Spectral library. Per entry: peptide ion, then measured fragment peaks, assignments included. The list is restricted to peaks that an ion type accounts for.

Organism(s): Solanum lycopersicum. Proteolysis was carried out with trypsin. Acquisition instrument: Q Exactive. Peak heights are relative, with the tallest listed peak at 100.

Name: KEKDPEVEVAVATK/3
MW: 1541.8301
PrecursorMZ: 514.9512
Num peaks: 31
129.102 100 y1-H2O
130.086 25 y1-NH3
147.113 43 y1
171.113 17 internal-VA
199.107 4 internal-PE-CO
201.123 18 y4-NH3²⁺
227.103 19 internal-PE
229.118 7 internal-EV
240.134 15 b2-H2O
242.148 5 internal-AVA
244.129 6 internal-KD
248.160 33 y2
258.145 8 b2
270.184 4 internal-VAV
300.157 8 internal-EVA
301.187 21 y3-H2O
319.198 35 y3
355.671 6 b6-NH3²⁺
364.184 8 b6²⁺
373.170 5 internal-EKD
399.222 5 internal-VEVA
418.268 20 y4
483.257 8 b4-H2O
489.304 27 y5
501.270 15 b4
588.374 21 y6
717.414 27 y7
727.361 7 b6
816.485 17 y8
826.442 5 b7
955.474 7 b8
Estimated confidence: 0.99